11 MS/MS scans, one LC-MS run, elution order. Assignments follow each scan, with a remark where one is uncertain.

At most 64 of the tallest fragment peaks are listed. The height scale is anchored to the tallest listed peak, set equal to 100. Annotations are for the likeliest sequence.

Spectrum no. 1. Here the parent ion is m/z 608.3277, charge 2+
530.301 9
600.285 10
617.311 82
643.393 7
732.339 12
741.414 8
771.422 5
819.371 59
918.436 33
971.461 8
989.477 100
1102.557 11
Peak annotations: 617.311 (y5); 732.339 (y6 +D); 819.371 (y7 +S); 918.436 (y8 +V); 989.477 (y9 +A); 1102.557 (y10 +L); 600.285 (y5-NH3); 971.461 (y9-H2O)
Call: LLAVSDPNQMK (confidence 99%)
Neutral mass: 1214.641 Da

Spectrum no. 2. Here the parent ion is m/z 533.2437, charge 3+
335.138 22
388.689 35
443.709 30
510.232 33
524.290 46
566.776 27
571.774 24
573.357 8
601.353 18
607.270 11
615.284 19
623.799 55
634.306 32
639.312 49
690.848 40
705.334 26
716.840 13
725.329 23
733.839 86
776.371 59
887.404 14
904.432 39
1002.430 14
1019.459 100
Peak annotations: 524.290 (y4); 639.312 (y5 +D); 776.371 (y6 +H); 388.689 (y6²⁺); 904.432 (y7 +Q); 1019.459 (y8 +D); 510.232 (y8²⁺); 566.776 (y9²⁺ +I); 623.799 (y10²⁺ +N); 705.334 (y11²⁺ +Y); 733.839 (y12²⁺ +G); 887.404 (y7-NH3); 443.709 (y7-H2O²⁺); 1002.430 (y8-NH3); 615.284 (y10-NH3²⁺); 725.329 (y12-NH3²⁺); 335.138 (GYN internal)
Call: MGYNIDQHDYSVR (confidence 99%)
Neutral mass: 1596.709 Da

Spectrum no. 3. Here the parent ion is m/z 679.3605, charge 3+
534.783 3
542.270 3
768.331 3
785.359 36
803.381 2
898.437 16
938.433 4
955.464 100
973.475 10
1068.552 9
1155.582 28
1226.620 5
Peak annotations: no ion series assigned
Call: not identified
Neutral mass: 2035.060 Da

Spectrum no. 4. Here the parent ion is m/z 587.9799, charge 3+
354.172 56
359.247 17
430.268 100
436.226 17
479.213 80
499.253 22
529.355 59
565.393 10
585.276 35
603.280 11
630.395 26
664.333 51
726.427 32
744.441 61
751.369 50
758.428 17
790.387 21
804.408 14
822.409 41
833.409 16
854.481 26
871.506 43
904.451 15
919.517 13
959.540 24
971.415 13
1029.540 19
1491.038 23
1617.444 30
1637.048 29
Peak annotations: 359.247 (y3 +AIR); 529.355 (y5 +VA); 630.395 (y6 +T); 744.441 (y7 +N); 959.540 (y10 +SGA); 603.280 (b6); 726.427 (y7-H2O); 854.481 (y9-H2O); 1029.540 (y11-NH3); 585.276 (b6-H2O)
Call: EGLM(ox)VGISSGANTVAAIR (confidence 90%)
Neutral mass: 1760.918 Da

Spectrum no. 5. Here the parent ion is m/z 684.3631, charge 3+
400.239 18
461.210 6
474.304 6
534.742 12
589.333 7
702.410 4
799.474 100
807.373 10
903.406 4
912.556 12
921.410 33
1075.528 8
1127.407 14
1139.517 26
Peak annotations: 474.304 (y4); 589.333 (y5 +D); 702.410 (y6 +I); 799.474 (y7 +P); 400.239 (y7²⁺); 912.556 (y8 +I); 807.373 (b9); 921.410 (b10 +N); 461.210 (b10²⁺); 534.742 (b11²⁺ +F); 1139.517 (b12 +A); 903.406 (b10-H2O)
Call: KGSGM(ox)SSGVNFAIPIDTVVR (confidence 90%)
Neutral mass: 2050.067 Da

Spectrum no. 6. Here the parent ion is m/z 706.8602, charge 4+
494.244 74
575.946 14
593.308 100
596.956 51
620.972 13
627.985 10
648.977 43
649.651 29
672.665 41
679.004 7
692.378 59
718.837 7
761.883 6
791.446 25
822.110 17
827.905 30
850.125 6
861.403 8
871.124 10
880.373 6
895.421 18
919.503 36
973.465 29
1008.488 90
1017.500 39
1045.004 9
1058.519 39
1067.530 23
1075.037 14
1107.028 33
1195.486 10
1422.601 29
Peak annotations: 494.244 (y4); 593.308 (y5 +V); 692.378 (y6 +V); 791.446 (y7 +V); 919.503 (y9 +GA); 761.883 (y14²⁺); 1058.519 (y19²⁺); 1107.028 (y20²⁺ +P); 1017.500 (b18²⁺); 1075.037 (y20-CH4SO²⁺); 895.421 (b15-NH3²⁺); 973.465 (b17-NH3²⁺); 1008.488 (b18-H2O²⁺)
Call: QIELKPGFLM(ox)EHDHDVGAVVVGFDR (confidence 90%)
Neutral mass: 2823.412 Da

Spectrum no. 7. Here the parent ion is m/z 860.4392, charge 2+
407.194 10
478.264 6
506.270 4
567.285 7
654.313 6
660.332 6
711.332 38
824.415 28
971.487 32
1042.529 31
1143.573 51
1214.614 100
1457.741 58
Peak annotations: 567.285 (y5); 654.313 (y6 +S); 711.332 (y7 +G); 824.415 (y8 +L); 971.487 (y9 +F); 1042.529 (y10 +A); 1143.573 (y11 +T); 1214.614 (y12 +A); 1457.741 (y15 +SGV); 407.194 (b4); 506.270 (b5 +V); 660.332 (b7-H2O)
Call: YVSGVATAFLGSGEFSK (confidence 99%)
Neutral mass: 1718.864 Da

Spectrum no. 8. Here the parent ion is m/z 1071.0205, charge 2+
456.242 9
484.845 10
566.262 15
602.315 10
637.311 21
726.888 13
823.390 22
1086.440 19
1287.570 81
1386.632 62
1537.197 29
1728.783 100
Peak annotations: 566.262 (y5); 823.390 (y7 +WA); 1287.570 (y11); 1386.632 (y12 +V); 1728.783 (y16)
Call: EAVIGADVVYSDVWASM(ox)GQK (confidence 90%)
Neutral mass: 2140.026 Da

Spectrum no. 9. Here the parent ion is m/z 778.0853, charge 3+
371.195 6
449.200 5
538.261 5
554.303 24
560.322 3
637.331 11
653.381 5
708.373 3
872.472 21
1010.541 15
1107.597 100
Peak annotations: 653.381 (y6); 1010.541 (y11); 1107.597 (y12 +P); 554.303 (y12²⁺); 872.472 (y19²⁺)
Call: ALWFAPPNASAVPGGSGVNGPLPR (confidence 60%)
Neutral mass: 2331.234 Da

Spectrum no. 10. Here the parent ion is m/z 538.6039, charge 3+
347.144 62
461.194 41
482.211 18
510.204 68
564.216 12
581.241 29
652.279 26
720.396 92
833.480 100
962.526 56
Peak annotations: 510.204 (b4); 581.241 (b5 +A); 564.216 (b5-NH3)
Call: M(ox)TNFASKNKAAQMR (confidence 25%); alternatively MTNFASKNKAAQM(ox)R (confidence 15%)
The doubt is over which residue is modified.
Neutral mass: 1612.790 Da

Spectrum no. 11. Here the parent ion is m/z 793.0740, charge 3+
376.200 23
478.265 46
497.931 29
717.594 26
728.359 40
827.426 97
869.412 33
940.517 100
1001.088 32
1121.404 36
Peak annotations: 478.265 (y4); 869.412 (y7 +FED); 728.359 (b6); 827.426 (b7 +V); 940.517 (b8 +L)
Call: RDDDLLVLPTDAALFEDPSFK (confidence 90%)
Neutral mass: 2376.200 Da

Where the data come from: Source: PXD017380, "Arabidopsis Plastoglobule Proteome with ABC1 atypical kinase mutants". The sample was taken from Arabidopsis thaliana. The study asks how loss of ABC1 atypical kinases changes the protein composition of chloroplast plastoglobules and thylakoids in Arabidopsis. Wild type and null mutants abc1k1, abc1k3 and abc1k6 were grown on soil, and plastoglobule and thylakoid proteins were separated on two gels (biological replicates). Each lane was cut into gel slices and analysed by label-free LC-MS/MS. Experimental condition: strain: Col-0; time: 2.5 weeks growth; medium: soil, 16 hour photoperiod. The peptides result from digestion with trypsin. The peptides were measured on Q Exactive.